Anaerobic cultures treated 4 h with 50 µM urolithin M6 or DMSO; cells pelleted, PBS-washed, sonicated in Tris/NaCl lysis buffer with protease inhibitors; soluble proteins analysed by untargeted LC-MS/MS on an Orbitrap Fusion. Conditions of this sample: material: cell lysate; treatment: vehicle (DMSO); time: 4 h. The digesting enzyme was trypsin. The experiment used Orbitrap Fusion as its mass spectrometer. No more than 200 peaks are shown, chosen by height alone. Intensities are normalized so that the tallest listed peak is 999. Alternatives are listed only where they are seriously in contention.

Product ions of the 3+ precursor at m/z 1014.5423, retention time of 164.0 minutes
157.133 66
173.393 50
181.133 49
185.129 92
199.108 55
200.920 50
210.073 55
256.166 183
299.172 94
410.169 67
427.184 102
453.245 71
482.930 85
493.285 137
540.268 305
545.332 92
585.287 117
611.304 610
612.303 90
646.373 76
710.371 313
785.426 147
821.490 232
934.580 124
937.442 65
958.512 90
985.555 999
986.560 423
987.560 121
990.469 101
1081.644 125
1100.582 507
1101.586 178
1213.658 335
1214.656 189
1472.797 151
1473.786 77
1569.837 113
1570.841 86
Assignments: 985.555 (y9), 1100.582 (y10), 986.560 (y9 isotope), 1213.658 (y11), 821.490 (b8), 1214.656 (y11 isotope), 256.166 (b3), 1101.586 (y10 isotope), 1472.797 (b13), 785.426 (y15++), 493.285 (y9++), 1081.644 (b10), 934.580 (b9), 987.560 (y9 2nd isotope), 585.287 (internal PTSALD), 1569.837 (b14), 299.172 (internal ALN), 185.129 (b2), 545.332 (y5), 1570.841 (b14 isotope), 646.373 (y6), 453.245 (internal LNPQ), 410.169 (internal FFD), 157.133 (a2), 199.108 (internal PT)
Possible identities: {"ALALNPQILFFDEPTSALDPELTGEVLK": "90%"}
Modifications: none; Calculated mass: 3040.6009 Da; Precursor error: +1.4 ppm; Matched intensity: 70%; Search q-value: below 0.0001; Protein: Amino acid ABC transporter ATP-binding protein (WMQ36_28860, A0ABV1DF50); Position in protein: 162-189; Taxon: Enterocloster hominis; Stretches of unproven order: A1-L2, L4-I8, F11-E13, T15-A17, P20-L22, G24-K28